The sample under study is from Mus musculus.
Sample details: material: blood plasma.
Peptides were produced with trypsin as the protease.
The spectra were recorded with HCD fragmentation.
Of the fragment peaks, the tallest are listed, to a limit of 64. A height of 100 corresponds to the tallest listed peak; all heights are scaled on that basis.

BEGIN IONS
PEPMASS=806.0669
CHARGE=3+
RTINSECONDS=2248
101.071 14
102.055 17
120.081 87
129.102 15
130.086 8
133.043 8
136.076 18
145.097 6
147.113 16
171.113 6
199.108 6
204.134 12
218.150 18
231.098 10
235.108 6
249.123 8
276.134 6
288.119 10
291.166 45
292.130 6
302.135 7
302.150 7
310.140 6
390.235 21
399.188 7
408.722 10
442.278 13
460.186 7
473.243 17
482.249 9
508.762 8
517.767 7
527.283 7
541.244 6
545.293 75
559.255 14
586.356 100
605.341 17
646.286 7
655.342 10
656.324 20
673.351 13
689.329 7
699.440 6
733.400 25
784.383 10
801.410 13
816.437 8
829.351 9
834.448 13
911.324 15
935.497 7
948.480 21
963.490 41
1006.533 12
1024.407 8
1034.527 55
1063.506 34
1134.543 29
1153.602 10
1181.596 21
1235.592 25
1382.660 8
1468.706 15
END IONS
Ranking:
1) TRALYQTEAFTADFQQPTEAK, probability 0.99
Formula: C107H162N28O36; Theoretical neutral mass: 2415.1707 Da; Precursor mass error: +3.4 ppm; Intensity explained: 74%; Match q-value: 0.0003; Order not shown by the fragments: T1-L4, P17-E19
Ions assigned:
* 101.071 = imm. Q
* 102.055 = imm. E
* 120.081 = imm. F
* 129.102 = y1-H2O
* 130.086 = y1-NH3
* 136.076 = imm. Y
* 147.113 = y1
* 171.113 = internal PT-CO
* 199.108 = internal PT
* 218.150 = y2
* 231.098 = internal TE
* 249.123 = internal FT
* 276.134 = internal FQ
* 288.119 = internal TAD
* 292.130 = internal YQ
* 302.135 = internal TEA
* 399.188 = internal PTEA
* 408.722 = b7-H2O 2+
* 442.278 = b4
* 473.243 = b8-H2O 2+
* 482.249 = b8 2+
* 508.762 = b9-H2O 2+
* 517.767 = b9 2+
* 527.283 = y5-H2O
* 545.293 = y5
* 605.341 = b5
* 655.342 = y6-H2O
* 656.324 = y6-NH3
* 673.351 = y6
* 733.400 = b6
* 784.383 = y7-NH3
* 801.410 = y7
* 816.437 = b7-H2O
* 834.448 = b7
* 935.497 = a8
* 948.480 = y8
* 963.490 = b8
* 1006.533 = a9
* 1034.527 = b9
* 1063.506 = y9
* 1134.543 = y10
* 1153.602 = a10
* 1181.596 = b10
* 1235.592 = y11
* 1382.660 = y12
* 1468.706 = b13